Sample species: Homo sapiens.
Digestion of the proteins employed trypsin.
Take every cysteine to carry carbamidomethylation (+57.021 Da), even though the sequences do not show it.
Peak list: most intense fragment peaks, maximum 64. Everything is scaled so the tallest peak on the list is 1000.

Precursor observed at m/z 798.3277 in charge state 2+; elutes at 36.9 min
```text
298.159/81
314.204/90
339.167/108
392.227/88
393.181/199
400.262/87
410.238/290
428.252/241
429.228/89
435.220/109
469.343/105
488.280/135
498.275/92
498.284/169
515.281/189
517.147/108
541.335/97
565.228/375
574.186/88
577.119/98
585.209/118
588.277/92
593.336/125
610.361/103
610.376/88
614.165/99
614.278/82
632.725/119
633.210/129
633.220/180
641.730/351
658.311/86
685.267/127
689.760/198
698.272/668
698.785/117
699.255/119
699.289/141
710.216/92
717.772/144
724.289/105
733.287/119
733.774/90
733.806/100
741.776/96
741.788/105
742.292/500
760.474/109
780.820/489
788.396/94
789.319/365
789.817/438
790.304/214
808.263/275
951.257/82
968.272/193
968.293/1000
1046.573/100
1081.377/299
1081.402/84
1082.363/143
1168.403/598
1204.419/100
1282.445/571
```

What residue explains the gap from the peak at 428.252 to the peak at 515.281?
Observed difference: 87.029. Matching residue: serine (S). Residue mass: 87.032.

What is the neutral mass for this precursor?
Take the m/z, subtract 1.00728, multiply what remains by 2, and you get 1594.641 Da.

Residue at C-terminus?
Lysine, symbol K.

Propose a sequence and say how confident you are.
ISLNSLCY(ph)GDMDK
Reliability: high

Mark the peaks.
968.293 -> y7, 698.272 -> y11(2+), 1168.403 -> y9, 1282.445 -> y10, 789.817 -> parent-NH3(2+), 565.228 -> y5, 789.319 -> parent-H2O(2+), 641.730 -> y10(2+), 1081.377 -> y8, 410.238 -> b4-H2O, 808.263 -> y6, 428.252 -> b4, 393.181 -> y3, 689.760 -> y11-NH3(2+), 515.281 -> b5, 633.210 -> y10-NH3(2+), 632.725 -> y10-H2O(2+), 741.788 -> y12(2+), 610.361 -> b6-H2O, 788.396 -> b7, 314.204 -> b3, 951.257 -> y7-NH3

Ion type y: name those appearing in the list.
y3, y5, y6, y7, y8, y9, y10, y11 and y12.

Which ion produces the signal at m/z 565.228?
Ion y5 is the peak at m/z 565.228: the last 5 residues (GDMDK), charge 1+.